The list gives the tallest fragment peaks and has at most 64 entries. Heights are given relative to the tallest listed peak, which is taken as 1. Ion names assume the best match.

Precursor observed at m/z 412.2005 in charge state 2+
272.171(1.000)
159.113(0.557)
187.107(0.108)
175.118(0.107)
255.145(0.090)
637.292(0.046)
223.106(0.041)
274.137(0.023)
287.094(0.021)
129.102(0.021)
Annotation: y1 +R 175.12; y2 +P 272.17; y5 +SYD 637.29; b2 +SV 187.11; b3 +S 274.14; y2-NH3 255.15; a2 159.11
Top candidate: SVSYDPR [98%]
Mods: none
Elemental formula: C35H54N10O13
Monoisotopic mass: 822.3872 Da
Explained intensity: 96%
Bonds covered: 4 of 6
Source protein: Allergen Asp f 15 (AFUA_2G12630, O60022)
Neutral mass: 822.386 Da
Termini: one end was not made by the enzyme

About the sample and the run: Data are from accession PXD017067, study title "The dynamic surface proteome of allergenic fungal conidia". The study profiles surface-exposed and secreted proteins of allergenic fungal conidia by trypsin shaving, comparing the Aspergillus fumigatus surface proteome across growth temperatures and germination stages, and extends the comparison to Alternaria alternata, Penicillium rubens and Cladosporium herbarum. Experimental condition: material: resting conidia. Digestion enzyme: trypsin. Acquired on Q Exactive.